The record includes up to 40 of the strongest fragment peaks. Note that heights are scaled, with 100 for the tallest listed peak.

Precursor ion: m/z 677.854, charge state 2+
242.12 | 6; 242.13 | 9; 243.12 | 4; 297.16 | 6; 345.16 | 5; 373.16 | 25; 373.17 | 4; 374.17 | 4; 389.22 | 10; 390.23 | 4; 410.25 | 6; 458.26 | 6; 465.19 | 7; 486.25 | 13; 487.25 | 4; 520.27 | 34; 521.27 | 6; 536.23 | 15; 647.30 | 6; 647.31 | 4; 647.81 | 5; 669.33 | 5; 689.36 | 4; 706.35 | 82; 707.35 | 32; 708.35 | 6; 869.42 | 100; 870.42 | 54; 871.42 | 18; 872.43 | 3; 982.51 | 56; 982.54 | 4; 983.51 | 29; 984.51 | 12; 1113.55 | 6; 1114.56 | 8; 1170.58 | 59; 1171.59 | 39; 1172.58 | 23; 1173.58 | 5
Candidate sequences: {"AIGMLYWMLTR": "very strong"}
Mods: none
Molecular formula: C63H99N15O14S2
Calculated mass: 1353.6937 Da
Intensity explained: 75%
Bond coverage: 7 of 10
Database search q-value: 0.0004
Source protein: Small ribosomal subunit protein uS2 (A0A7L5NSZ5)
Protein positions: 170-180
Measured neutral mass: 1353.693 Da
Order not shown by the fragments: A1-I2, L9-R11
Fragment assignments:
242.12 | 6 (?); 242.13 | 9 (b3+); 243.12 | 4 (?); 297.16 | 6 (?); 345.16 | 5 (a4+); 373.16 | 25 (b4+); 373.17 | 4 (?); 374.17 | 4 (?); 389.22 | 10 (y3+); 390.23 | 4 (?); 410.25 | 6 (?); 458.26 | 6 (a5+); 465.19 | 7 (?); 486.25 | 13 (b5+); 487.25 | 4 (b5+ isotope); 520.27 | 34 (y4+); 521.27 | 6 (y4+ isotope); 536.23 | 15 (?); 647.30 | 6 (?); 647.31 | 4 (?); 647.81 | 5 (?); 669.33 | 5 (?); 689.36 | 4 (y5-NH3+); 706.35 | 82 (y5+); 707.35 | 32 (y5+ isotope); 708.35 | 6 (?); 869.42 | 100 (y6+); 870.42 | 54 (y6+ isotope); 871.42 | 18 (?); 872.43 | 3 (?); 982.51 | 56 (y7+); 982.54 | 4 (?); 983.51 | 29 (?); 984.51 | 12 (?); 1113.55 | 6 (y8+); 1114.56 | 8 (?); 1170.58 | 59 (y9+); 1171.59 | 39 (y9+ isotope); 1172.58 | 23 (?); 1173.58 | 5 (?)

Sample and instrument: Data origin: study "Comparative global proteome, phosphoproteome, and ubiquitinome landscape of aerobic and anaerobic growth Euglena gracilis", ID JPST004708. Sample species: Euglena gracilis. Sample details: strain: NIES-48; material: cells; treatment: aerobic; medium: nitrogen-free modified Cramer-Myers medium pH 3.5; extract: K-epsilon-GG ubiquitin remnant peptide enrichment; method: timsTOF HT, 60 min gradient, DDA. Protease for the digest: trypsin. Fragment masses are of low resolution, good to about 0.5 m/z.